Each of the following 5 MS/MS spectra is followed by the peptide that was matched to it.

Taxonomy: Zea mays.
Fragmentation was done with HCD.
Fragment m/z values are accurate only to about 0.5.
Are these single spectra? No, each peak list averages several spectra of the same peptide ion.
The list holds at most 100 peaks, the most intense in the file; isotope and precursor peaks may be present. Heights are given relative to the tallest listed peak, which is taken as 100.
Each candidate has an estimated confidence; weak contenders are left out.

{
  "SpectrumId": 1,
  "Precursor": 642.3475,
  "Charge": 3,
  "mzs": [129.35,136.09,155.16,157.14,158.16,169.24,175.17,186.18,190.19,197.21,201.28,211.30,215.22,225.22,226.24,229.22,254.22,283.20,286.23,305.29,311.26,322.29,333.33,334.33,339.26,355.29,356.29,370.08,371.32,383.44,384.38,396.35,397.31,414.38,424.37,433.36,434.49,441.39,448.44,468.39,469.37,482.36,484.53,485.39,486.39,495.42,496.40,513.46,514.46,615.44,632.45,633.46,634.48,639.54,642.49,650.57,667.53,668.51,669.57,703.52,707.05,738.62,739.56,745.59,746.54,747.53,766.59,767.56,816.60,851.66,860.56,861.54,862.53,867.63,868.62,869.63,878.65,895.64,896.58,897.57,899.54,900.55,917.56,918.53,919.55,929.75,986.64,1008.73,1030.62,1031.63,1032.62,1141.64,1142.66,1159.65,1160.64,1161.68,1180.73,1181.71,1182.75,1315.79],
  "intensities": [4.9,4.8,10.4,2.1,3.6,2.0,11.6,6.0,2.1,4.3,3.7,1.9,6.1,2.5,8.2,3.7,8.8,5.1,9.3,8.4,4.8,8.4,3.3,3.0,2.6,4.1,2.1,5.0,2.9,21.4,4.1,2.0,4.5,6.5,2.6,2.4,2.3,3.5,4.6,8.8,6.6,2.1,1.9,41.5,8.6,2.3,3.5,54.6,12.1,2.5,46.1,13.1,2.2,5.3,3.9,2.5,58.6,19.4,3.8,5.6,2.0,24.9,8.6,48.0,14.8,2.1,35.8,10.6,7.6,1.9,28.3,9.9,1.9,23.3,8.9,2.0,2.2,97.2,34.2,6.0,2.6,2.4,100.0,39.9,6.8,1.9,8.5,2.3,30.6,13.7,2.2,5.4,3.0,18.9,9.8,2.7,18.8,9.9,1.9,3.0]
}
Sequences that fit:
* RVGTVPGVEIGDIFYFR [99%]
Intensity explained: 75% | Bonds covered: 13 of 16
Labelled peaks: y1 (175.17), y2-NH3 (305.29), y2 (322.29), b4-NH3 (397.31), b4 (414.38), b9(2+) (448.44), y3-NH3 (468.39), y3 (485.39), y3 M+1 (486.39), b5-H2O (495.42), b5 (513.46), b5 M+1 (514.46), y4-NH3 (615.44), y4 (632.45), y4 M+1 (633.46), b7 (667.53), b7 M+1 (668.51), y12(2+) (707.05), a8 (738.62), y5 (745.59), y5 M+1 (746.54), b8 (766.59), b8 M+1 (767.56), y6 (860.56), y6 M+1 (861.54), b9 (895.64), b9 M+1 (896.58), y7-H2O (899.54), y7 (917.56), y7 M+1 (918.53), b10 (1008.73), y8 (1030.62), y8 M+1 (1031.63), y9-H2O (1141.64), y9 (1159.65), y9 M+1 (1160.64), b12 (1180.73), b12 M+1 (1181.71), y11 (1315.79)

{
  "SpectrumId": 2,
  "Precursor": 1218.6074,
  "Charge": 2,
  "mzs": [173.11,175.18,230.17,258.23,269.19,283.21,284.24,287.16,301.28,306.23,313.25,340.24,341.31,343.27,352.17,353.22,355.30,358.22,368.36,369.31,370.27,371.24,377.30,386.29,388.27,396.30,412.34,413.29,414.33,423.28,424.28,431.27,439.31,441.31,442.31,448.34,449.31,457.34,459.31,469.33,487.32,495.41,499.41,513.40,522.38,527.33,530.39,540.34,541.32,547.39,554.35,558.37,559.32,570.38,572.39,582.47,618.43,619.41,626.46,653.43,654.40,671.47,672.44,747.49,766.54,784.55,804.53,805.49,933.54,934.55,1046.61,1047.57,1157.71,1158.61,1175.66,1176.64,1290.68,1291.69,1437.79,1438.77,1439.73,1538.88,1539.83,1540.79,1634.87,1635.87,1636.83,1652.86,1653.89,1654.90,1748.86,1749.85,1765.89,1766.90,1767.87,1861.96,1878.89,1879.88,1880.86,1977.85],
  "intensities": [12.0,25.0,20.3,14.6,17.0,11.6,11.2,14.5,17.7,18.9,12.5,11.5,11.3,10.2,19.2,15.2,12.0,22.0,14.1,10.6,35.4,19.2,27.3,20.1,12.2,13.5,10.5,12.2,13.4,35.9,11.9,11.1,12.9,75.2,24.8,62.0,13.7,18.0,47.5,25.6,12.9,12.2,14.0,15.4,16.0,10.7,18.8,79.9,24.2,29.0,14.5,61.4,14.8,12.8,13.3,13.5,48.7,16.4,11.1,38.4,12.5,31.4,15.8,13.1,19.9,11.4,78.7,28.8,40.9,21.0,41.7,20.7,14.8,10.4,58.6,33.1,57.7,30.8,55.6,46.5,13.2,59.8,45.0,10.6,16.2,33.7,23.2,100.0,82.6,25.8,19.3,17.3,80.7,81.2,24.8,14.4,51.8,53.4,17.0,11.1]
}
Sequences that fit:
* TAGASAVILNTFDELEGEAVAAMR [99%]
Intensity explained: 74% | Bonds covered: 22 of 23
Labelled peaks: b2 (173.11), y1 (175.18), b3 (230.17), b4-H2O (283.21), b4 (301.28), y2 (306.23), b5-H2O (370.27), y3 (377.30), b5 (388.27), a6 or y4-NH3 (431.27), b6-H2O (441.31), b6-H2O M+1 (442.31), y4 (448.34), y4 M+1 (449.31), b6 (459.31), a7 or y5-NH3 (530.39), b7-H2O (540.34), b7-H2O M+1 (541.32), y5 (547.39), b7 (558.37), b7 M+1 (559.32), y6 (618.43), y6 M+1 (619.41), b8-H2O (653.43), b8-H2O M+1 (654.40), b8 (671.47), b8 M+1 (672.44), y7 (747.49), b9-H2O (766.54), b9 (784.55), y8 (804.53), y8 M+1 (805.49), y9 (933.54), y9 M+1 (934.55), y10 (1046.61), y10 M+1 (1047.57), y11-H2O (1157.71), y11 (1175.66), y11 M+1 (1176.64), y12 (1290.68), y12 M+1 (1291.69), y13 (1437.79), y13 M+1 (1438.77), y14 (1538.88), y14 M+1 (1539.83), y15-H2O (1634.87), y15 (1652.86), y15 M+1 (1653.89), y16-NH3 (1748.86), y16-NH3 M+1 (1749.85), y16 (1765.89), y16 M+1 (1766.90), y17-NH3 or a19 (1861.96), y17 (1878.89), y17 M+1 (1879.88)

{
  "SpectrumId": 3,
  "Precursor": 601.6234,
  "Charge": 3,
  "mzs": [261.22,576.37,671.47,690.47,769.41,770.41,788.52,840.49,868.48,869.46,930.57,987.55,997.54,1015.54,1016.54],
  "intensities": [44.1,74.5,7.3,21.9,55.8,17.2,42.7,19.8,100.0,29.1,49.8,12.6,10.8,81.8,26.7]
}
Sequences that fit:
* SSLNHDDVFVLDAENK [90%]
Intensity explained: 88% | Bonds covered: 5 of 15
Labelled peaks: y2 (261.22), y5 (576.37), y6-H2O (671.47), b7 (769.41), b7 M+1 (770.41), y7 (788.52), a8 (840.49), b8 (868.48), b8 M+1 (869.46), a9 (987.55), b9-H2O (997.54), b9 (1015.54), b9 M+1 (1016.54)

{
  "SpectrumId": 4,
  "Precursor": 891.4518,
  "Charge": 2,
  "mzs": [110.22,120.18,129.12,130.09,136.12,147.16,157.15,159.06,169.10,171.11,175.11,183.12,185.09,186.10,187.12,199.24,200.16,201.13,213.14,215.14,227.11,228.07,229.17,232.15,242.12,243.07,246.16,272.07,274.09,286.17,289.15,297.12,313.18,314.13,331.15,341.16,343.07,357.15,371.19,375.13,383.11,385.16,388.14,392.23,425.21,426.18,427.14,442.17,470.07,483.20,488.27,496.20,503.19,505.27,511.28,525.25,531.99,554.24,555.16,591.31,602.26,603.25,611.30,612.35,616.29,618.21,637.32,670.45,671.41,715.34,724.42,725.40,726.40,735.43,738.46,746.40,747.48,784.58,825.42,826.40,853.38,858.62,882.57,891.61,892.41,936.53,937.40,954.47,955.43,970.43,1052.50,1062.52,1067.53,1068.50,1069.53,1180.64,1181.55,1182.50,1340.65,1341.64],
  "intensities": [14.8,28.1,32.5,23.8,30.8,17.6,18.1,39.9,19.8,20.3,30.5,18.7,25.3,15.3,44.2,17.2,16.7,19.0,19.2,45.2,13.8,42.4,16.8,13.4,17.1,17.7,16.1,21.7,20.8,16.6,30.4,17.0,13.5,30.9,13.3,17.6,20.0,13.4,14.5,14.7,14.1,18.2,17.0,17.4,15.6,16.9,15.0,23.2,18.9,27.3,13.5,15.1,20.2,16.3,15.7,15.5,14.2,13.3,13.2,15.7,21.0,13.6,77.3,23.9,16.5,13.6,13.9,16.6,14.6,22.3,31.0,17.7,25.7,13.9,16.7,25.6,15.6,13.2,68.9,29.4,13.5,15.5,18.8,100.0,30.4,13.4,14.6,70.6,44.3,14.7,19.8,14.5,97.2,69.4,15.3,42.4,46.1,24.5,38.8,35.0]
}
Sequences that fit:
* VDVQC(cam)ILETLGAGHGGR [99%]
Intensity explained: 43% | Bonds covered: 15 of 16
Labelled peaks: y1-H2O (157.15), y1 (175.11), a2 (187.12), b2 (215.14), y2 (232.15), a3 (286.17), y3 (289.15), b3 (314.13), b4-NH3 (425.21), y4 (426.18), b4 (442.17), y5 (483.20), y6 (554.24), b5 (602.26), y7 (611.30), y7 M+1 (612.35), b6 (715.34), y8 (724.42), y8 M+1 (725.40), y15(2+) (784.58), y9 (825.42), y9 M+1 (826.40), precursor-H2O(2+) (882.57), y10-NH3 (937.40), y10 (954.47), y10 M+1 (955.43), y11 (1067.53), y11 M+1 (1068.50), y12 (1180.64), y13 (1340.65), y13 M+1 (1341.64)

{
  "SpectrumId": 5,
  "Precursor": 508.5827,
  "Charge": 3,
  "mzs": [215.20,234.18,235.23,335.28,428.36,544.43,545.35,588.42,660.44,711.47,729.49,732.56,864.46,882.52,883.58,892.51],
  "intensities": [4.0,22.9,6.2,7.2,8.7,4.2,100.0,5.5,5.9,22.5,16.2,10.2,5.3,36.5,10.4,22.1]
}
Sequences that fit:
* RSSDVPSFADDLSK [90%]
Intensity explained: 79% | Bonds covered: 4 of 13
Labelled peaks: y2 (234.18), b4-H2O (428.36), b5 (545.35), y11-H2O(2+) (588.42), b7-H2O (711.47), b7 (729.49), y8-H2O (864.46), y8 (882.52), y8 M+1 (883.58)